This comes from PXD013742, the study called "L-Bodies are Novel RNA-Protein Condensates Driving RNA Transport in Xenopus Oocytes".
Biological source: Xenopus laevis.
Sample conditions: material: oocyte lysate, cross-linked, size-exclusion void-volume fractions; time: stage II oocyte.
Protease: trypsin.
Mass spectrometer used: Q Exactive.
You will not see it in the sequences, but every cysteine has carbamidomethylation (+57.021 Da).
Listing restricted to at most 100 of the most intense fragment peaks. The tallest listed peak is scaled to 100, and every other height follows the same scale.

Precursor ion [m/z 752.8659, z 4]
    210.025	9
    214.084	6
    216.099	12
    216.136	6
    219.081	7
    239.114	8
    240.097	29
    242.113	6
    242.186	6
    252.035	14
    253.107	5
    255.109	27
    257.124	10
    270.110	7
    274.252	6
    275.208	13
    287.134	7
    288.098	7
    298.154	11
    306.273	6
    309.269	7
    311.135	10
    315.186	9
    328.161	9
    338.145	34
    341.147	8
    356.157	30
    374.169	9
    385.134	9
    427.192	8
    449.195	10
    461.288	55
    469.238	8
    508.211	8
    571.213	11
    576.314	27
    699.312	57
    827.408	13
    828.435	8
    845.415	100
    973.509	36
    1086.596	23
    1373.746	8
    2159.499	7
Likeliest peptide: NASTINSGSQQQAQSM(ox)SSVIKPGDDWKK, good
PTMs: oxidation on M16; Calculated monoisotopic mass: 3007.4305 Da; Precursor mass error: +1.3 ppm; Intensity explained: 66%; Backbone bonds with an ion: 7 of 27; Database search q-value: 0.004; Source protein: RNA helicase (ddx6.S, A0A310UBP8); Position in protein: 46-73; Species: Xenopus laevis; Stretches of unproven order: N1-T4, I5-V19, P22-D24
Assignments:
  275.208 y2
  461.288 y3
  576.314 y4
  845.415 y7
  973.509 y8
  1086.596 y9
  374.169 b4
  827.408 y7-H2O
  255.109 b3-H2O
  356.157 b4-H2O
  469.238 b5-H2O
  216.099 int SQ
  242.186 int IK
  257.124 int QQ
  270.110 int PGD
  287.134 int AQS
  328.161 int QQA
  385.134 int PGDD
  571.213 int PGDDW
  699.312 int PGDDWK